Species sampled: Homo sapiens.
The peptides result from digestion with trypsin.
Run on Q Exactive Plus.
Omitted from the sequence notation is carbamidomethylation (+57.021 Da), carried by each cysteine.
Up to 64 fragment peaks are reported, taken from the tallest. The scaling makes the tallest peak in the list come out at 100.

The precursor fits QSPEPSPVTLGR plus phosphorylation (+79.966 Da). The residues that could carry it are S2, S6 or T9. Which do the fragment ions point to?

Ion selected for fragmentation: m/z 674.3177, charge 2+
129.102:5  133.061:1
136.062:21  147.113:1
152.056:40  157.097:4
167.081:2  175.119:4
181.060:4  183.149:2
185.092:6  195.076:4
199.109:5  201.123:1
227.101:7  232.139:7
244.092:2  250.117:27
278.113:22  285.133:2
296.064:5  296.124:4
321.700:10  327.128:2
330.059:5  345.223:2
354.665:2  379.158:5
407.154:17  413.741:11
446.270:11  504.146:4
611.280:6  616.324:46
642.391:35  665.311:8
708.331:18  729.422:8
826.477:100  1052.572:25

The ion evidence from y8++ at 413.741, y8 at 826.477 and y10 at 1052.572 matches a modified S2 and not a modification on S6. S2 fits y6 at 642.391, y8 at 826.477 and y10 at 1052.572; the alternative, T9, fails to. Site assignment: S2 (QS(ph)PEPSPVTLGR).

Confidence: confident, 99%
Labelled peaks:
- y1, 175.119
- y2, 232.139
- y3, 345.223
- y4, 446.270
- y6, 642.391
- y6++, 321.700
- y7, 729.422
- y8, 826.477
- y8++, 413.741
- y10, 1052.572
- b2, 296.064
- b4-H2O, 504.146
- precursor-H2O++, 665.311
- internal PS-CO, 157.097
- internal PS-H2O, 167.081
- internal PS, 185.092
- internal PE-CO, 199.109
- internal VT, 201.123
- internal PE, 227.101